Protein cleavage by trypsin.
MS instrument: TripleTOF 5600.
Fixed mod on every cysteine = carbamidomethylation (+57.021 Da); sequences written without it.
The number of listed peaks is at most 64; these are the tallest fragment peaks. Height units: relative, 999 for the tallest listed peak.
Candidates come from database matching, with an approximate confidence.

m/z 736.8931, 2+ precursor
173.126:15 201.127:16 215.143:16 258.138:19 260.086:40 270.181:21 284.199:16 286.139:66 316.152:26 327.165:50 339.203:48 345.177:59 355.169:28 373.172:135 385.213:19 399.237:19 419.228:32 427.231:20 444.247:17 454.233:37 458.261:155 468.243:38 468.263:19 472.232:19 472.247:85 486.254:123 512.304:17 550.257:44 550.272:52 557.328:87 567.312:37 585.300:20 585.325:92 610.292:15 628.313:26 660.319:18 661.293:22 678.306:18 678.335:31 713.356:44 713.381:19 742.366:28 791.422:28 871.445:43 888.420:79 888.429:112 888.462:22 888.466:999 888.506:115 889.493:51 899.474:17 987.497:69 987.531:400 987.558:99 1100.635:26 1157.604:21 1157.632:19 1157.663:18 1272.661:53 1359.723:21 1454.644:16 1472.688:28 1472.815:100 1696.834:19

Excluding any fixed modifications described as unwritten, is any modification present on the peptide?
Negative.

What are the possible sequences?
LSDGIVPLQMGTNK, almost certain

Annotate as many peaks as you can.
- y4, 419.228
- y5, 550.272
- y6, 678.335
- y7, 791.422
- y8, 888.462
- y9, 987.531
- y10, 1100.635
- y11, 1157.632
- y12, 1272.661
- b2, 201.127
- b3, 316.152
- b4, 373.172
- b5, 486.254
- b6, 585.325
- y3-NH3, 345.177
- y6-H2O, 660.319
- y6-NH3, 661.293
- y8-NH3, 871.445
- y12-NH3²⁺, 628.313
- b5-H2O, 468.243
- b6-H2O, 567.312
- a2, 173.126
- a5, 458.261
- a6, 557.328
- int SDG, 260.086
- int GIV, 270.181
- int DGI, 286.139
- int PLQ, 339.203
- int DGIV, 385.213

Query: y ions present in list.
y4, y5, y6, y7, y8, y9, y10, y11 and y12.

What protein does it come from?
Calponin homolog OV9M (A0AAF5D5B8), residues 176 to 189 (other genes whose proteins hold it: 1).